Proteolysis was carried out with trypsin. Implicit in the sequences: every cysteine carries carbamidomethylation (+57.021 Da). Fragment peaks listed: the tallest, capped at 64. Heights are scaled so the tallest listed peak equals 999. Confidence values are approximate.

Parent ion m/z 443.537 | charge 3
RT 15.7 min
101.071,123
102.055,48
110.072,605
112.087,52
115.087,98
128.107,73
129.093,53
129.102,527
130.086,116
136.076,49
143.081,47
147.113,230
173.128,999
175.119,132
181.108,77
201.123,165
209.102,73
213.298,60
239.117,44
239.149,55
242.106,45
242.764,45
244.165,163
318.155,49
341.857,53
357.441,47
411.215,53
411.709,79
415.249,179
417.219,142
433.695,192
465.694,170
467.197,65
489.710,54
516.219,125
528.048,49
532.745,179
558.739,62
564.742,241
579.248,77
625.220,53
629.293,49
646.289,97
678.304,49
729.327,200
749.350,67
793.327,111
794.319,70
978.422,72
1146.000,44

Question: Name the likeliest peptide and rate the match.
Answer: TVPTHM(+15.99)NDQNR (firm, 99%)

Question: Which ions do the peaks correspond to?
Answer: 101.071 [imm Q], 110.072 [imm H], 112.087 [imm R-NH3], 173.128 [a(2)], 175.119 [y(1)], 201.123 [b(2)], 417.219 [y(3)], 433.695 [y(7)-CH4SO²⁺], 465.694 [y(7)²⁺], 516.219 [y(8)²⁺], 532.745 [y(9)-CH4SO²⁺], 564.742 [y(9)²⁺], 646.289 [y(5)], 729.327 [y(6)-CH4SO], 793.327 [y(6)]

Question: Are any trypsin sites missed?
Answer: None present.

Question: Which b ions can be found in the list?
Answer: b2.

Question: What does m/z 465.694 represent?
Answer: m/z 465.694 corresponds to y(7)²⁺, i.e. the last 7 residues (HMNDQNR), charge 2+.

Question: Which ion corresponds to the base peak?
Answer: At m/z 173.128 the ion is a(2), which denotes the first 2 residues (TV), charge 1+, minus CO.